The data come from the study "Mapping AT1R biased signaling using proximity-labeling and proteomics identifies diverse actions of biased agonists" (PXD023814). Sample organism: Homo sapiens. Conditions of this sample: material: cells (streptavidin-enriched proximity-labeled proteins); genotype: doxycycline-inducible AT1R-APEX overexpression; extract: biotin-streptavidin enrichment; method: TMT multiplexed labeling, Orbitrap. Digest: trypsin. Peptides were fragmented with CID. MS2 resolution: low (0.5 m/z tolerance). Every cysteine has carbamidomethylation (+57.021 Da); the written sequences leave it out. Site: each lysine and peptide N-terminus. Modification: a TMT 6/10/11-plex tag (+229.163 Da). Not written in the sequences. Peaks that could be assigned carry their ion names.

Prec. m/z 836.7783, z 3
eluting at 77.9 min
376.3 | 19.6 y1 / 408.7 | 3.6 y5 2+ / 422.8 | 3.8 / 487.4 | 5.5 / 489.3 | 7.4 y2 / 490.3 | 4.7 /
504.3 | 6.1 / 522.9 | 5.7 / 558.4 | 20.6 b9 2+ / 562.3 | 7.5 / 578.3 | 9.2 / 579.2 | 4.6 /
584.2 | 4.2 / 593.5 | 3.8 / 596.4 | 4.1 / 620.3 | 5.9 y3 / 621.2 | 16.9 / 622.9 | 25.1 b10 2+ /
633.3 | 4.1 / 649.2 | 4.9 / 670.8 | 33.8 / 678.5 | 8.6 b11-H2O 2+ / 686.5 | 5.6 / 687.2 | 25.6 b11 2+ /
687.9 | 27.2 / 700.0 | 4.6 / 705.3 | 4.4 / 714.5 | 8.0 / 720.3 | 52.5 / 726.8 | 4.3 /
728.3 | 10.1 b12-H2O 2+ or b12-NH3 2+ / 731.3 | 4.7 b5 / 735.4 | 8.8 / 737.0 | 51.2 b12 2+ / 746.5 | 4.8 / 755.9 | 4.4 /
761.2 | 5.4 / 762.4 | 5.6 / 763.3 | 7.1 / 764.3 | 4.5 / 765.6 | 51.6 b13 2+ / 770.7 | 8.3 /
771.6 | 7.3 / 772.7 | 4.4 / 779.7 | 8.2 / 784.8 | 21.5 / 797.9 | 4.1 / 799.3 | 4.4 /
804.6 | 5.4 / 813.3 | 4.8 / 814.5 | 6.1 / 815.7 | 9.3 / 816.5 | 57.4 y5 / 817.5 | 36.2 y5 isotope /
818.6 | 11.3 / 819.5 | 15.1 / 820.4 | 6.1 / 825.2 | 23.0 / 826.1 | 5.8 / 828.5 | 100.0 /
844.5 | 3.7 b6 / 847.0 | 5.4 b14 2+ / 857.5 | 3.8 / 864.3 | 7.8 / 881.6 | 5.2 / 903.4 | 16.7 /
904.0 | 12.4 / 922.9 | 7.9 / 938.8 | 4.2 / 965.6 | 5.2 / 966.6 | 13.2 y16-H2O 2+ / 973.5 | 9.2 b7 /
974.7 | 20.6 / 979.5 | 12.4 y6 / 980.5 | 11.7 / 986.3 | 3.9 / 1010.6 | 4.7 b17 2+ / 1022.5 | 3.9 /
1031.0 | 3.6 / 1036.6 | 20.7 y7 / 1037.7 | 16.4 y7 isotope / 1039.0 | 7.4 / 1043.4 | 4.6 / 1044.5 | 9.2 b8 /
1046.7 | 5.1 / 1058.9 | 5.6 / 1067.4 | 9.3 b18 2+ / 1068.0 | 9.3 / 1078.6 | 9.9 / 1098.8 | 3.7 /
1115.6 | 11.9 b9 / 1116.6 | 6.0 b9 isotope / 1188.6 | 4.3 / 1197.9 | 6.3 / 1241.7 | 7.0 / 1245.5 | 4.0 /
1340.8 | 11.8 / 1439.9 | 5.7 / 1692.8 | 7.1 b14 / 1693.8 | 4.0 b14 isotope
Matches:
1) DVDDGLQ[+0.9840]AAEEVGYPVMIK [near certain, 98%]
Formula: C105[13C]8H180N22[15N]2O37S
Calculated mass: 2507.2871 Da
Intensity explained: 40%
Bond coverage: 13 of 18
Protein's organism: Homo sapiens
Order taken from the database: D1-G5, P15-V16